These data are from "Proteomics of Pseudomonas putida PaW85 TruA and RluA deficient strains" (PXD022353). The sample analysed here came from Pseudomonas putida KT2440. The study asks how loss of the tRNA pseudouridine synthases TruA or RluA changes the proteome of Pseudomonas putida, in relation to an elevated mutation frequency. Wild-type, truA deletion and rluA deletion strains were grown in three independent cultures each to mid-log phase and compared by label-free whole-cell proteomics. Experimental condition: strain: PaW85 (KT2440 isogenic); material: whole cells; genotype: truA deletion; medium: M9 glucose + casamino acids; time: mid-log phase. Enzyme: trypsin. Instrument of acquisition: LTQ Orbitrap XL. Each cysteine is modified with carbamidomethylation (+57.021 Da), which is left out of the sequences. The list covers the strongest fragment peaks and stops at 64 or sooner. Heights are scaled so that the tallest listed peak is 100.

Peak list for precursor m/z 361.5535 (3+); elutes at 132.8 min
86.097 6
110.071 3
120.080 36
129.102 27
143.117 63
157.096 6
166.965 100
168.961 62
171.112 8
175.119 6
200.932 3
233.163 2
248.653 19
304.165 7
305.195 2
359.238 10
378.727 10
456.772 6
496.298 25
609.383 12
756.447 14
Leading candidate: AVGVFLHALR
Confidence: 99%
Formula: C51H83N15O11
Error: -0.9 ppm
Share of listed intensity explained: 61%
Cleavages seen: 6 of 9
Residues the ladder does not order: A1-V2, G3-V4, A8-L9
Interpreted peaks:
m/z 86.097: L/I immonium
m/z 110.071: H immonium
m/z 120.080: F immonium
m/z 129.102: internal VG-CO
m/z 143.117: a2
m/z 157.096: internal VG
m/z 171.112: b2
m/z 175.119: y1
m/z 248.653: y4++
m/z 304.165: internal GVF
m/z 305.195: y5++
m/z 359.238: y3
m/z 378.727: y6++
m/z 456.772: y8++
m/z 496.298: y4
m/z 609.383: y5
m/z 756.447: y6